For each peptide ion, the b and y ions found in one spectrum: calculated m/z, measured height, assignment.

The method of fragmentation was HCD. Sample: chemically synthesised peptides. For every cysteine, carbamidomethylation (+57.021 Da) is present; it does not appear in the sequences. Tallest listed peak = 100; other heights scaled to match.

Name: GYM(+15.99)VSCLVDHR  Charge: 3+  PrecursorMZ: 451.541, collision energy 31
* 156.5926:2 y(2)²⁺
* 175.1190:14 y(1)
* 221.0921:15 b(2)
* 263.6403:5 y(4)²⁺
* 312.1779:100 y(2)
* 368.1275:8 b(3)
* 400.1976:6 y(6)²⁺
* 427.2048:27 y(3)
* 443.7136:14 y(7)²⁺
* 493.2478:6 y(8)²⁺
* 526.2732:26 y(4)
* 566.7655:5 y(9)²⁺
* 639.3573:19 y(5)
* 714.2585:2 b(6)
* 799.3879:12 y(6)
* 886.4200:30 y(7)
* 985.4884:3 y(8)

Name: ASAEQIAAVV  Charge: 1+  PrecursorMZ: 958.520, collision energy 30
* 159.0764:14 b(2)
* 230.1135:33 b(3)
* 359.1561:50 b(4)
* 487.2147:100 b(5)
* 600.2988:95 b(6)
* 671.3359:85 b(7)
* 742.3730:80 b(8)
* 841.4414:20 b(9)

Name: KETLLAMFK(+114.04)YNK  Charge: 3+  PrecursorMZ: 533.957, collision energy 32
* 147.1128:36 y(1)
* 258.1448:21 b(2)
* 261.1557:35 y(2)
* 359.1925:6 b(3)
* 407.2163:22 y(5)²⁺
* 424.2191:57 y(3)
* 472.2766:47 b(4)
* 472.7366:9 y(6)²⁺
* 585.3607:53 b(5)
* 621.3392:6 y(9)²⁺
* 656.3978:99 b(6)
* 666.3569:81 y(4)
* 787.4382:36 b(7)
* 813.4254:100 y(5)
* 934.5067:6 b(8)
* 944.4658:36 y(6)
* 1015.5030:24 y(7)

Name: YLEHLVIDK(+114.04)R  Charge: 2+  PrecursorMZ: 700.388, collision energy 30
* 277.1547:18 b(2)
* 417.2568:93 y(2)
* 497.7932:54 y(7)²⁺
* 532.2838:22 y(3)
* 543.2562:28 b(4)
* 562.3146:26 y(8)²⁺
* 618.8566:16 y(9)²⁺
* 645.3679:52 y(4)
* 656.3402:34 b(5)
* 744.4363:100 y(5)
* 755.4086:18 b(6)
* 857.5203:77 y(6)
* 868.4927:6 b(7)
* 983.5197:23 b(8)
* 994.5792:32 y(7)
* 1123.6218:18 y(8)

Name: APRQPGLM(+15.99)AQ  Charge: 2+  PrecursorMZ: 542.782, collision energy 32
* 147.0764:100 y(1)
* 169.0972:3 b(2)
* 218.1135:84 y(2)
* 304.1692:7 b(6)²⁺
* 325.1983:28 b(3)
* 360.7112:25 b(7)²⁺
* 365.1489:21 y(3)
* 434.2289:67 b(8)²⁺
* 453.2568:43 b(4)
* 469.7475:16 b(9)²⁺
* 507.2635:9 y(9)²⁺
* 550.3096:4 b(5)
* 607.3311:28 b(6)
* 632.3073:23 y(6)
* 720.4152:96 b(7)
* 867.4506:70 b(8)
* 916.4669:7 y(8)
* 938.4877:34 b(9)
* 1013.5197:2 y(9)

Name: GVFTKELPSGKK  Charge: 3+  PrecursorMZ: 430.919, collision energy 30
* 147.1128:45 y(1)
* 157.0972:32 b(2)
* 258.6606:41 y(5)²⁺
* 275.2078:8 y(2)
* 304.1656:5 b(3)
* 315.2027:3 y(6)²⁺
* 331.6790:7 b(6)²⁺
* 332.2292:8 y(3)
* 388.2211:9 b(7)²⁺
* 419.2613:36 y(4)
* 443.7715:38 y(8)²⁺
* 494.2953:38 y(9)²⁺
* 516.3140:88 y(5)
* 533.3082:7 b(5)
* 567.8295:100 y(10)²⁺
* 629.3981:20 y(6)
* 662.3508:33 b(6)
* 758.4407:32 y(7)
* 775.4349:12 b(7)
* 886.5356:17 y(8)
* 987.5833:5 y(9)

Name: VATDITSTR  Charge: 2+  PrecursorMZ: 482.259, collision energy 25
* 171.1128:100 b(2)
* 175.1190:3 y(1)
* 272.1605:16 b(3)
* 276.1666:3 y(2)
* 289.1689:4 y(5)²⁺
* 363.1987:20 y(3)
* 387.1874:16 b(4)
* 397.2061:37 y(7)²⁺
* 432.7247:6 y(8)²⁺
* 464.2463:86 y(4)
* 500.2715:6 b(5)
* 577.3304:37 y(5)
* 692.3574:34 y(6)
* 793.4050:95 y(7)
* 864.4421:28 y(8)

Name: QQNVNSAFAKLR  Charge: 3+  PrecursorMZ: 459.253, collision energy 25
* 175.1190:4 y(1)
* 244.1712:4 y(4)²⁺
* 257.1244:4 b(2)
* 288.2030:6 y(2)
* 317.7054:16 y(5)²⁺
* 353.2239:8 y(6)²⁺
* 396.7400:23 y(7)²⁺
* 416.2980:9 y(3)
* 453.7614:100 y(8)²⁺
* 470.2358:1 b(4)
* 487.3351:24 y(4)
* 503.2956:24 y(9)²⁺
* 560.3171:53 y(10)²⁺
* 584.2787:1 b(5)
* 624.3464:4 y(11)²⁺
* 634.4035:33 y(5)
* 671.3107:2 b(6)
* 705.4406:7 y(6)
* 742.3478:1 b(7)
* 792.4727:6 y(7)
* 906.5156:6 y(8)

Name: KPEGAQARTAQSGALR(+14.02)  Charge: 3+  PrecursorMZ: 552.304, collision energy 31
* 189.1346:3 y(1)
* 226.1550:5 b(2)
* 355.1976:1 b(3)
* 517.3093:2 y(5)
* 522.7991:1 y(10)²⁺
* 586.8284:2 y(11)²⁺
* 622.3469:2 y(12)²⁺
* 645.3679:1 y(6)
* 650.8577:23 y(13)²⁺
* 677.3471:2 b(14)²⁺
* 715.3790:32 y(14)²⁺
* 733.8892:2 b(15)²⁺
* 763.9053:100 y(15)²⁺
* 817.4526:1 y(8)

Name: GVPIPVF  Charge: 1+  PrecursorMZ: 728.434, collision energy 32
* 157.0972:1 b(2)
* 166.0863:1 y(1)
* 254.1499:34 b(3)
* 265.1547:9 y(2)
* 362.2074:100 y(3)
* 367.2340:13 b(4)
* 464.2867:8 b(5)
* 475.2915:2 y(4)
* 563.3552:6 b(6)
* 572.3442:2 y(5)

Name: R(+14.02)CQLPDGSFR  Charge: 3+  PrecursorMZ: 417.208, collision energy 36
* 175.1190:27 y(1)
* 230.1103:8 b(3)²⁺
* 322.1874:7 y(2)
* 331.1547:37 b(2)
* 339.6639:9 y(6)²⁺
* 409.2194:2 y(3)
* 459.2133:100 b(3)
* 466.2408:73 y(4)
* 572.2973:15 b(4)
* 581.2678:69 y(5)
* 678.3206:47 y(6)